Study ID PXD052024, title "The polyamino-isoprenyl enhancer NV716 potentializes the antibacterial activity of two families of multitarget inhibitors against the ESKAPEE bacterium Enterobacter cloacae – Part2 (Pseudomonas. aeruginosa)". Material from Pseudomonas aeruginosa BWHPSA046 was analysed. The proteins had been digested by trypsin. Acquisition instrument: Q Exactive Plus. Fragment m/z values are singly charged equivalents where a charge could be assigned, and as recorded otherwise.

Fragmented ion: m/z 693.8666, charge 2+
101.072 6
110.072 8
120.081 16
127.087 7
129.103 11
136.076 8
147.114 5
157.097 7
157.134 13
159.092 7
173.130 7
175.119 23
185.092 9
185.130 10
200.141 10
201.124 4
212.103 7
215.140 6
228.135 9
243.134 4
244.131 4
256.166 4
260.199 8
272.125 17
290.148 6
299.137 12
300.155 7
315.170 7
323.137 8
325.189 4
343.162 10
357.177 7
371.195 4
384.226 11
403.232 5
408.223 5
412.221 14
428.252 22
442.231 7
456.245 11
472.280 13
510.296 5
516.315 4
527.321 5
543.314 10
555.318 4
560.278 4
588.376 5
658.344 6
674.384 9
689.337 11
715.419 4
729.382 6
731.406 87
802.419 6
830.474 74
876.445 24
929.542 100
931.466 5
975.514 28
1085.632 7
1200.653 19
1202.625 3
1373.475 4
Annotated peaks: 147.114: y1 +K, 260.199: y2 +L, 472.280: y4 +PD, 543.314: y5 +A, 876.445: y8 +FAD, 975.514: y9 +V, 1202.625: y11 +NI, 185.092: b2 +SP, 299.137: b3 +N, 412.221: b4 +I, 658.344: b6 +VF, 729.382: b7 +A, 129.103: y1-H2O, 157.097: a2, 384.226: a4, 325.189: PNI internal, 120.081: F immonium
Best candidate: SPNIVFADAPDLK
Posterior probability: 99%
Mods: none; Formula: C63H99N15O20; Calculated monoisotopic mass: 1385.7191 Da; Precursor mass error: -0.3 ppm; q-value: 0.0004; Measured neutral mass: 1385.719 Da